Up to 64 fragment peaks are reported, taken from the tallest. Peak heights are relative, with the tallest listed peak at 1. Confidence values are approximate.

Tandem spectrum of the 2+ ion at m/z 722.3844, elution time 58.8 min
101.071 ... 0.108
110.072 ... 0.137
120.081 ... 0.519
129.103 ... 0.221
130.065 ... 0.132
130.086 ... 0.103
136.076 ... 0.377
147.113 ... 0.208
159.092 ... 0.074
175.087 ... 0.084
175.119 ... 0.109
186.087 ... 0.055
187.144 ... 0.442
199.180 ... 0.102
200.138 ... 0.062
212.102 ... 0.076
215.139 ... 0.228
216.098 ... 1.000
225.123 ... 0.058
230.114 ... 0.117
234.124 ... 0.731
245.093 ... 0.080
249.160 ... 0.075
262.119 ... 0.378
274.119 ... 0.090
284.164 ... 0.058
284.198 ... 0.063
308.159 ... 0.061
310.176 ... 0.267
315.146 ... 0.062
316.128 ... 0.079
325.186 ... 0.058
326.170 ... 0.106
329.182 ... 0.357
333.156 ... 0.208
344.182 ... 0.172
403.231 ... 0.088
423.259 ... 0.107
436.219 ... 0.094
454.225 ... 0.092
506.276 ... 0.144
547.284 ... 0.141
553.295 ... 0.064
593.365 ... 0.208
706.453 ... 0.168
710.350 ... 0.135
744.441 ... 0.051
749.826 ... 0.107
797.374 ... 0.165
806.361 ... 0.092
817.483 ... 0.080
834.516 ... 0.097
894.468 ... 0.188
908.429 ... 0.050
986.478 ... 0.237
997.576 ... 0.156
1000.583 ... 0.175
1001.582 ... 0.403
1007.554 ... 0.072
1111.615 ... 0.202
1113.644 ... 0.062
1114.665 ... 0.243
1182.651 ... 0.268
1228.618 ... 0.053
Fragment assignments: 234.124 (a2) | 120.081 (imm(F)) | 262.119 (b2) | 136.076 (imm(Y)) | 1182.651 (y10) | 310.176 (y2) | 129.103 (y1-H2O) | 593.365 (y5) | 333.156 (b3) | 147.113 (y1) | 1111.615 (y9) | 706.453 (y6) | 997.576 (y8) | 101.071 (imm(Q)) | 423.259 (y3) | 130.086 (y1-NH3) | 834.516 (y7) | 245.093 (b2-NH3) | 817.483 (y7-NH3) | 316.128 (b3-NH3) | 284.198 (internal LGL) | 315.146 (b3-H2O) | 908.429 (b8)
Sequence: NFANYQLGLIYK
Chance of being right: 99%
Molecular formula: C69H102N16O18 | Matched intensity: 43% | Cleavages seen: 10 of 11 | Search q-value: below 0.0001 | Precursor neutral mass: 1442.754 Da | Order not fixed by the main ion series: N1-F2

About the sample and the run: Sampled organism(s): Maribacter sp. MAR_2009_72. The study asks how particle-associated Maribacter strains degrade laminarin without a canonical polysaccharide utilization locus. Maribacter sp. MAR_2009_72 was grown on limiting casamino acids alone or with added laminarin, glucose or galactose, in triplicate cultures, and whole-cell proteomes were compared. Conditions of this sample: strain: MAR_2009_72 (DSM 29384); material: cells; medium: HaHa_100V with 0.3 g/L casamino acids; treatment: galactose; dose: 2 g/L; time: harvest at OD600 0.25. Digestion protease: trypsin. Recorded with HCD fragmentation (instrument: Q Exactive HF).